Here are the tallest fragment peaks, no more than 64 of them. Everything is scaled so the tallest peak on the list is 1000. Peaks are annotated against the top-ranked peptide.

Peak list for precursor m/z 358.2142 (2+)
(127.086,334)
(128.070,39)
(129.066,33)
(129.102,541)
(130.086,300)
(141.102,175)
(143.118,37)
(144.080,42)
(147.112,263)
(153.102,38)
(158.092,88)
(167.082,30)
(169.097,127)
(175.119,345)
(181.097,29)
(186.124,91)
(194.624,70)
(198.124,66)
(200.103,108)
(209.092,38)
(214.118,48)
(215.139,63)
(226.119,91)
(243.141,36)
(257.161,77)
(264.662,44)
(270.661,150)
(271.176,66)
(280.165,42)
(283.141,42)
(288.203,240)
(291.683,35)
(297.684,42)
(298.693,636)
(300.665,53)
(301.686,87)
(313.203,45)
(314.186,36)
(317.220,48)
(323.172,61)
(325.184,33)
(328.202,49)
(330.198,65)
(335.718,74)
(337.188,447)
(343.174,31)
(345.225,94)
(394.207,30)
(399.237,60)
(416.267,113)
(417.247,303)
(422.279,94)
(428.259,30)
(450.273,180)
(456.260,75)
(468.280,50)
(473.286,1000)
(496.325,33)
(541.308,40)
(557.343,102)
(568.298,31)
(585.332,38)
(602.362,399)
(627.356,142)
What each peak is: y(5) 473.286, y(1) 175.119, y(6)-NH3 627.356, y(4) 416.267, GAA internal 200.103, y(3) 345.225, b(2)-NH3 226.119, y(1)-NH3 158.092, y(2)-NH3 257.161, y(5)-NH3 456.260, y(4)-NH3 399.237, y(3)-NH3 328.202, b(3)-NH3 283.141, b(6) 541.308, b(2) 243.141, y(6)-NH3 2+ 314.186
Assignment: AK[Carbamyl]GAAVR, leaning; or [Carbamyl]-AKGAAVR, doubtful
Neutral mass: 714.414 Da

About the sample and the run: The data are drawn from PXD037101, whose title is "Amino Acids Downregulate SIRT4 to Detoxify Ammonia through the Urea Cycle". Sample: Mus musculus. The sample: material: liver; extract: carbamyl-lysine peptide immunoenrichment. The digesting enzyme was trypsin. Acquisition details: instrument Orbitrap Fusion Lumos, fragmentation HCD.